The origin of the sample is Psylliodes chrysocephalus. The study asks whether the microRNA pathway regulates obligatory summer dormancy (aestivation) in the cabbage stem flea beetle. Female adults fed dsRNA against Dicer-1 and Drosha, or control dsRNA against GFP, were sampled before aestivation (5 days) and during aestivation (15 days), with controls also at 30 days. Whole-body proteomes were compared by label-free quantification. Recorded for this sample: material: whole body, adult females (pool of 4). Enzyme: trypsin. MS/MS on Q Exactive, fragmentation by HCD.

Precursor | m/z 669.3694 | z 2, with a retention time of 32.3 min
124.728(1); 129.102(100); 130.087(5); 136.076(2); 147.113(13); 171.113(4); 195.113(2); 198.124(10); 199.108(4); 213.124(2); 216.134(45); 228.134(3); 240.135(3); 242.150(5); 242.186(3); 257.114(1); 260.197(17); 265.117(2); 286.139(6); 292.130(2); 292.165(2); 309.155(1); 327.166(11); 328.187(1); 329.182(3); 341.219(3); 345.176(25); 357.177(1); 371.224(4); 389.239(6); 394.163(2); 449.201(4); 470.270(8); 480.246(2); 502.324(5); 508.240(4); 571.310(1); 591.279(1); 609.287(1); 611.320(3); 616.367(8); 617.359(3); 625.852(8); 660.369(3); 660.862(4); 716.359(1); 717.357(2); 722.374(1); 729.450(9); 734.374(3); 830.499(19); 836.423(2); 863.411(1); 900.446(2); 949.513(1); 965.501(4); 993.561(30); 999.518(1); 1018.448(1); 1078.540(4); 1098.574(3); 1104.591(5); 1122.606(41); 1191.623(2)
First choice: SKEYTLNLELK
Assignment confidence: 0.99
Other possibilities: none in contention
Theoretical neutral mass: 1336.7238 Da; Observed mass: 1336.724 Da; Cleavage: one end was not made by the enzyme; Residues whose order the peaks leave open: none
Fragment ions:
147.113 → y1
260.197 → y2
389.239 → y3
502.324 → y4
616.367 → y5
729.450 → y6
830.499 → y7
993.561 → y8
1122.606 → y9
625.852 → y10²⁺
216.134 → b2
345.176 → b3
508.240 → b4
609.287 → b5
722.374 → b6
1078.540 → b9
1191.623 → b10
129.102 → y1-H2O
130.087 → y1-NH3
242.186 → y2-H2O
1104.591 → y9-H2O
198.124 → b2-H2O
199.108 → b2-NH3
327.166 → b3-H2O
591.279 → b5-H2O
480.246 → a4
660.369 → p-H2O²⁺
660.862 → p-NH3²⁺
228.134 → LN internal
265.117 → YT internal
329.182 → TLN internal
341.219 → LNL internal
357.177 → NLE internal
394.163 → EYT internal
136.076 → Y immonium